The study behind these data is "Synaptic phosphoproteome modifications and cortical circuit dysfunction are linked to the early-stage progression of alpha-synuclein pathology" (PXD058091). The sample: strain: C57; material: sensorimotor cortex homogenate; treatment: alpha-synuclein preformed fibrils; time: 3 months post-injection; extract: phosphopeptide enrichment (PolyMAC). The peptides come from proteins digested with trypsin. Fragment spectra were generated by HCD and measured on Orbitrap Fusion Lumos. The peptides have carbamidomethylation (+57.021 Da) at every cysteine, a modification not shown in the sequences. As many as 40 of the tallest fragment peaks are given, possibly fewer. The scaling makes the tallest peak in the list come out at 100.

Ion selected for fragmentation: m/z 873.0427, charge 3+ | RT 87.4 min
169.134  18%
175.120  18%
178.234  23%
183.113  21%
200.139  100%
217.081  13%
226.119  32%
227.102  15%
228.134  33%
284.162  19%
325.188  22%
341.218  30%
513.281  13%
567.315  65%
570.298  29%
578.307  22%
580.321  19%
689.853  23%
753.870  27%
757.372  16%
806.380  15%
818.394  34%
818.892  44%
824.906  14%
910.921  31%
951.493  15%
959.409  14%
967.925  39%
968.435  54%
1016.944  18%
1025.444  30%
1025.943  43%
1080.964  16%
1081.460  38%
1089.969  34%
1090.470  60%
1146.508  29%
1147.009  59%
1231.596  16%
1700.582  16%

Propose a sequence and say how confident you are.
NLLEDDS(+79.97)DEEEDFFLRGPSGPR, probability 99%

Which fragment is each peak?
175.12 y1, 200.14 a2, 228.13 b2, 341.22 b3, 513.28 y5, 567.32 y10 2+, 570.30 y6, 753.87 y13 2+, 818.39 y14 2+, 818.89 y14 2+ isotope, 959.41 y16 2+, 967.93 y17-H3PO4 2+, 968.44 y17-H3PO4 2+ isotope, 1025.44 y18-H3PO4 2+, 1025.94 y18-H3PO4 2+ isotope, 1089.97 y19-H3PO4 2+, 1090.47 y19-H3PO4 2+ isotope, 1146.51 y20-H3PO4 2+, 1147.01 y20-H3PO4 2+ isotope

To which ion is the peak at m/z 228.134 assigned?
The peak at m/z 228.134 is assigned to b2, which represents the first 2 residues (NL), charge 1+.

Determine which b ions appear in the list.
b2 and b3.

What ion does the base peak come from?
At m/z 200.139 the ion is a2, which denotes the first 2 residues (NL), charge 1+, minus CO.